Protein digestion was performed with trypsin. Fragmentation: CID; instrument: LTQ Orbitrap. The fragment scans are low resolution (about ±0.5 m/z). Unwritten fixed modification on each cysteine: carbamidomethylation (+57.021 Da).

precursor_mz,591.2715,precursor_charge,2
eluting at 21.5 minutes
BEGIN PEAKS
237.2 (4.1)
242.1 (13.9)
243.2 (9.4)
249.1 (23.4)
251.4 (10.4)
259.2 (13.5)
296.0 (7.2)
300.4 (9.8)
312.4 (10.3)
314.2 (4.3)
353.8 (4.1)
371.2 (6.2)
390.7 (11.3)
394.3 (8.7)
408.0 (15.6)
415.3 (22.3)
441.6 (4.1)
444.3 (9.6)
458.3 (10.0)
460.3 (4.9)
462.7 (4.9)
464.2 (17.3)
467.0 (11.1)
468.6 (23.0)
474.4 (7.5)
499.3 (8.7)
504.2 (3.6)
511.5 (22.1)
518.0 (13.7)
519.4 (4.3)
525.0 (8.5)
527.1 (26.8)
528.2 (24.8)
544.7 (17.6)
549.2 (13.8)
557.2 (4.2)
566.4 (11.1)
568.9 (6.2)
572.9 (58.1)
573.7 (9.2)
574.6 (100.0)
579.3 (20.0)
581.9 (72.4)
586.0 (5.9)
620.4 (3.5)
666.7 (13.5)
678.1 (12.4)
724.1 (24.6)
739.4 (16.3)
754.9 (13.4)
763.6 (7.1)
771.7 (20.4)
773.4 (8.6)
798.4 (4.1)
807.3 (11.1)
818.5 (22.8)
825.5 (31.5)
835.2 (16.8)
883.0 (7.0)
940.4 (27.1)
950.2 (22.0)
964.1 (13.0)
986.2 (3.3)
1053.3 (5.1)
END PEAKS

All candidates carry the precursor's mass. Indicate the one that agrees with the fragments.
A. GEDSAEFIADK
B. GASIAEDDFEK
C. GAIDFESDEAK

Selected: C, GAIDFESDEAK. Matching b and y ions: 1 for A, 2 for B and 11 for C.

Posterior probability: 99%
Peak assignments:
b3	242.1
b5	504.2
y5	549.2
parent-18^2+	581.9
y7-18 or a8	807.3
y7	825.5
b8	835.2
y8	940.4